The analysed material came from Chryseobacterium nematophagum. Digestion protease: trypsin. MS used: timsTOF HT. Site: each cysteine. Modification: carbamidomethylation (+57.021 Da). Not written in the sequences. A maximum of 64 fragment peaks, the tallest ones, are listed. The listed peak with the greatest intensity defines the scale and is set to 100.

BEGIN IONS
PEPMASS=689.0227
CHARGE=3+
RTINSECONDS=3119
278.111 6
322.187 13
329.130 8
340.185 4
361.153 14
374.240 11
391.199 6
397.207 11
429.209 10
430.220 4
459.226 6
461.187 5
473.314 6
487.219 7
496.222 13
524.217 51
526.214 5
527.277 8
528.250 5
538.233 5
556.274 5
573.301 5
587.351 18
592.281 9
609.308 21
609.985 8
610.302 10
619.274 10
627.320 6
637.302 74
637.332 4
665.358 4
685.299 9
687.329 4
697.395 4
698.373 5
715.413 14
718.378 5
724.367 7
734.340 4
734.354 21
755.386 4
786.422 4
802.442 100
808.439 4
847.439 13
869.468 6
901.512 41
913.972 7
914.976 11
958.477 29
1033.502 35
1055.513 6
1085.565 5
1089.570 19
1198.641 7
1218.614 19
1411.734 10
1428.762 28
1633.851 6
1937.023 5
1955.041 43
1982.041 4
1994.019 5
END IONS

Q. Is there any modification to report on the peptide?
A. Yes. Mods: oxidation on M1.

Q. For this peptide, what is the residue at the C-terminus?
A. Lysine (K).

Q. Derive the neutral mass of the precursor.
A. Multiplying (m/z − 1.00728) by 3 gives a neutral mass of 2064.046 Da.

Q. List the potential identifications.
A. M(ox)VNYIPIEGMVSQNVLNK, probability 99%

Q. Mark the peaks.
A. 802.44 = y7, 637.30 = b5, 524.22 = b4, 901.51 = y8, 1033.50 = b9, 958.48 = b8-H2O, 1428.76 = y13, 609.31 = a5, 734.35 = b6, 1218.61 = y11, 1089.57 = y10, 587.35 = y5, 715.41 = y6, 361.15 = b3, 496.22 = a4, 847.44 = b7, 374.24 = y3, 397.21 = internal-PIEG, 1411.73 = y13-NH3, 429.21 = internal-VSQN, 278.11 = internal-NY, 627.32 = internal-PIEGMV, 391.20 = internal-NYI, 473.31 = y4, 573.30 = b5-CH4SO, 528.25 = internal-PIEGM, 340.19 = internal-PIE

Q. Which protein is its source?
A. Uncharacterized protein (D1631_02835, A0A3M7TBQ4), residues 167 to 184 (shared; other genes: 1).

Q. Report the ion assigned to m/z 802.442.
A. m/z 802.442 corresponds to y7, i.e. the last 7 residues (SQNVLNK), charge 1+.

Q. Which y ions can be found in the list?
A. y3, y4, y5, y6, y7, y8, y10, y11 and y13.

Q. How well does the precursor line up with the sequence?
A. Taking 689.0201 as the calculated m/z, the error equals +3.8 ppm.